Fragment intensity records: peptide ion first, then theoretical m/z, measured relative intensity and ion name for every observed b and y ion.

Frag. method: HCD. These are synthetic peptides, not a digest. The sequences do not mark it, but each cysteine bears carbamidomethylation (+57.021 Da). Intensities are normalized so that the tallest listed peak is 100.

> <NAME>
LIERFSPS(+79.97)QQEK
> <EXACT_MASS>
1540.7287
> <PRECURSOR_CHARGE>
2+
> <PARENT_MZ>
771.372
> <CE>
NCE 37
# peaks
productMz:147.113, relInt:100, ann:y1
productMz:227.175, relInt:28, ann:b2
productMz:276.155, relInt:35, ann:y2
productMz:404.214, relInt:21, ann:y3
productMz:512.319, relInt:62, ann:b4
productMz:532.273, relInt:12, ann:y4
productMz:659.388, relInt:22, ann:b5
productMz:746.420, relInt:20, ann:b6
//

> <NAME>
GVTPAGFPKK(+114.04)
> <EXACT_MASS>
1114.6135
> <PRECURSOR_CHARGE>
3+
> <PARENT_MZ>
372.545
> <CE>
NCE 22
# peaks
productMz:157.097, relInt:26, ann:b2
productMz:243.655, relInt:1, ann:y3++
productMz:258.145, relInt:15, ann:b3
productMz:261.156, relInt:6, ann:y1
productMz:381.219, relInt:3, ann:y6++
productMz:389.251, relInt:2, ann:y2
productMz:429.745, relInt:100, ann:y7++
productMz:480.269, relInt:60, ann:y8++
productMz:486.303, relInt:31, ann:y3
productMz:529.803, relInt:2, ann:y9++
productMz:633.372, relInt:6, ann:y4
productMz:690.393, relInt:28, ann:y5
productMz:761.430, relInt:26, ann:y6
productMz:858.483, relInt:2, ann:y7
//

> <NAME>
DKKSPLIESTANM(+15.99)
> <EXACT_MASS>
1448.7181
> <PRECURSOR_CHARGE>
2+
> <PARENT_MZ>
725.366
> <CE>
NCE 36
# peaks
productMz:166.053, relInt:91, ann:y1
productMz:244.129, relInt:19, ann:b2
productMz:280.096, relInt:100, ann:y2
productMz:351.133, relInt:21, ann:y3
productMz:372.224, relInt:18, ann:b3
productMz:391.742, relInt:2, ann:b7++
productMz:452.181, relInt:7, ann:y4
productMz:456.263, relInt:4, ann:b8++
productMz:459.256, relInt:33, ann:b4
productMz:499.779, relInt:2, ann:b9++
productMz:539.213, relInt:6, ann:y5
productMz:550.303, relInt:3, ann:b10++
productMz:556.309, relInt:3, ann:b5
productMz:585.822, relInt:4, ann:b11++
productMz:642.843, relInt:3, ann:b12++
productMz:668.256, relInt:3, ann:y6
productMz:669.393, relInt:11, ann:b6
productMz:782.477, relInt:17, ann:b7
productMz:911.520, relInt:10, ann:b8
productMz:991.477, relInt:2, ann:y9
productMz:998.552, relInt:3, ann:b9
productMz:1099.599, relInt:3, ann:b10
productMz:1170.636, relInt:5, ann:b11
productMz:1284.679, relInt:3, ann:b12
//

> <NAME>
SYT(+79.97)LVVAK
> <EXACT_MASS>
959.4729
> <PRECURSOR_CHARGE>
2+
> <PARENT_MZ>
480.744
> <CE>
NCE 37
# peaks
productMz:147.113, relInt:99, ann:y1
productMz:218.150, relInt:100, ann:y2
productMz:251.103, relInt:53, ann:b2
productMz:317.218, relInt:84, ann:y3
productMz:416.287, relInt:50, ann:y4
productMz:432.117, relInt:15, ann:b3
productMz:529.371, relInt:36, ann:y5
//

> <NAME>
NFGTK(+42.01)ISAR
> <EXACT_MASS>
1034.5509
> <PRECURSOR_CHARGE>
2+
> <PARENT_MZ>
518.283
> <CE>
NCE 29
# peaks
productMz:175.119, relInt:5, ann:y1
productMz:246.156, relInt:5, ann:y2
productMz:262.119, relInt:18, ann:b2
productMz:308.692, relInt:2, ann:y5++
productMz:319.140, relInt:3, ann:b3
productMz:333.188, relInt:17, ann:y3
productMz:359.216, relInt:3, ann:y6++
productMz:446.272, relInt:19, ann:y4
productMz:461.261, relInt:10, ann:y8++
productMz:616.378, relInt:17, ann:y5
productMz:717.425, relInt:14, ann:y6
productMz:774.447, relInt:100, ann:y7
productMz:921.515, relInt:3, ann:y8
//

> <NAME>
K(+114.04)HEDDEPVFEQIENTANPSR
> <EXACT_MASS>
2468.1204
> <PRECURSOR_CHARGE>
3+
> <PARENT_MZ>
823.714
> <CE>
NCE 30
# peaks
productMz:175.119, relInt:8, ann:y1
productMz:359.204, relInt:59, ann:y3
productMz:380.204, relInt:10, ann:b2
productMz:434.675, relInt:4, ann:b6++
productMz:473.247, relInt:38, ann:y4
productMz:483.202, relInt:32, ann:b7++
productMz:532.736, relInt:21, ann:b8++
productMz:544.284, relInt:30, ann:y5
productMz:606.270, relInt:21, ann:b9++
productMz:645.331, relInt:24, ann:y6
productMz:670.791, relInt:28, ann:b10++
productMz:734.821, relInt:18, ann:b11++
productMz:739.301, relInt:12, ann:b5
productMz:759.374, relInt:49, ann:y7
productMz:791.363, relInt:9, ann:b12++
productMz:801.400, relInt:4, ann:y14++
productMz:868.343, relInt:45, ann:b6
productMz:888.417, relInt:100, ann:y8
productMz:965.396, relInt:5, ann:b7
productMz:1001.501, relInt:47, ann:y9
productMz:1064.464, relInt:67, ann:b8
productMz:1129.560, relInt:25, ann:y10
productMz:1211.533, relInt:17, ann:b9
productMz:1258.602, relInt:12, ann:y11
productMz:1340.575, relInt:12, ann:b10
productMz:1405.671, relInt:6, ann:y12
productMz:1468.634, relInt:5, ann:b11
//

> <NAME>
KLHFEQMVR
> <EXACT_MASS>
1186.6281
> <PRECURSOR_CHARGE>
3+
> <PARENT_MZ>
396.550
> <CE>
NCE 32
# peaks
productMz:175.119, relInt:100, ann:y1
productMz:203.118, relInt:15, ann:y3++
productMz:242.186, relInt:9, ann:b2
productMz:274.187, relInt:54, ann:y2
productMz:328.182, relInt:11, ann:b5++
productMz:379.245, relInt:28, ann:b3
productMz:405.228, relInt:74, ann:y3
productMz:473.732, relInt:24, ann:y7++
productMz:526.314, relInt:6, ann:b4
productMz:533.286, relInt:61, ann:y4
productMz:655.356, relInt:6, ann:b5
productMz:662.329, relInt:39, ann:y5
productMz:809.397, relInt:39, ann:y6
//

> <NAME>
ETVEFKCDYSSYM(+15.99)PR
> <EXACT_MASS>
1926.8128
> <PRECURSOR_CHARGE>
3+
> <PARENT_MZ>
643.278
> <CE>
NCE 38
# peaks
productMz:175.119, relInt:38, ann:y1
productMz:231.098, relInt:36, ann:b2
productMz:272.172, relInt:100, ann:y2
productMz:291.639, relInt:9, ann:y4++
productMz:330.166, relInt:13, ann:b3
productMz:335.155, relInt:6, ann:y5++
productMz:419.207, relInt:43, ann:y3
productMz:459.209, relInt:6, ann:b4
productMz:582.270, relInt:62, ann:y4
productMz:630.266, relInt:13, ann:b10++
productMz:661.779, relInt:19, ann:y10++
productMz:669.302, relInt:87, ann:y5
productMz:735.313, relInt:4, ann:y11++
productMz:756.334, relInt:100, ann:y6
productMz:849.369, relInt:4, ann:y13++
productMz:919.398, relInt:28, ann:y7
productMz:1009.430, relInt:6, ann:b8
productMz:1034.425, relInt:21, ann:y8
productMz:1194.455, relInt:32, ann:y9
productMz:1322.550, relInt:4, ann:y10
//

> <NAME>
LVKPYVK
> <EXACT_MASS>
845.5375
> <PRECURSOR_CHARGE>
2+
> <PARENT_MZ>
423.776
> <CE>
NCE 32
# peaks
productMz:147.113, relInt:32, ann:y1
productMz:213.160, relInt:12, ann:b2
productMz:246.181, relInt:31, ann:y2
productMz:317.700, relInt:8, ann:y5++
productMz:367.234, relInt:5, ann:y6++
productMz:409.245, relInt:16, ann:y3
productMz:438.307, relInt:1, ann:b4
productMz:506.297, relInt:100, ann:y4
productMz:601.371, relInt:4, ann:b5
productMz:634.392, relInt:74, ann:y5
productMz:700.439, relInt:1, ann:b6
productMz:733.461, relInt:23, ann:y6
//